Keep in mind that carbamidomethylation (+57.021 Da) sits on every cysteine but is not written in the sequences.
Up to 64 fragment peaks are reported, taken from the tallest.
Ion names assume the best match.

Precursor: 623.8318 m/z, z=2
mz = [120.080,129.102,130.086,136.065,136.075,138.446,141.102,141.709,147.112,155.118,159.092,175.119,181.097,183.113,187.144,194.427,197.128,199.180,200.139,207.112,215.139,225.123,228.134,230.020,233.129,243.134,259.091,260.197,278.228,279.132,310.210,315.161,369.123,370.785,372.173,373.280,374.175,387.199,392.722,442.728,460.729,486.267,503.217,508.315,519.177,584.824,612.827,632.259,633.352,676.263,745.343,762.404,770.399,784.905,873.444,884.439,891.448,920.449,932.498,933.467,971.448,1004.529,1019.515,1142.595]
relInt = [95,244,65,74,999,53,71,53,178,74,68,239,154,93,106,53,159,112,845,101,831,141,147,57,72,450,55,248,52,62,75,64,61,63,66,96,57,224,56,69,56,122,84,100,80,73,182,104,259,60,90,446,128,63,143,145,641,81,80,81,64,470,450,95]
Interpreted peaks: 215.14 a2 | 891.45 y7 | 1004.53 y8 | 243.13 b2 | 762.40 y6 | 260.20 y2 | 129.10 y1-H2O | 147.11 y1 | 873.44 y7-H2O | 225.12 b2-H2O | 373.28 y3 | 745.34 b6 | 503.22 internal LEEM | 519.18 internal EEME | 372.17 internal LEE | 130.09 y1-NH3 | 374.18 internal MEI
Call: ELLEEMEILK, almost certain
Mods: none
Chemical formula: C55H95N11O19S
Precursor mass error: -2.9 ppm
Share of listed intensity explained: 40%
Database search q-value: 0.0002

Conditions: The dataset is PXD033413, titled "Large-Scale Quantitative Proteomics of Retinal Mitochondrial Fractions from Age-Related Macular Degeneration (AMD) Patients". Sample origin: Homo sapiens. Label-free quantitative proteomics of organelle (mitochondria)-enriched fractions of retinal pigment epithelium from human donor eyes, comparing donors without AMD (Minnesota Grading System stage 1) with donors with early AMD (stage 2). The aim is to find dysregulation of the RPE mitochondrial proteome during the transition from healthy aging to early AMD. Conditions of this sample: material: retinal pigment epithelium, organelle-enriched fraction; clinical group: no AMD (Minnesota Grading System stage 1). Digestion enzyme: trypsin. Instrument = Orbitrap Fusion Lumos.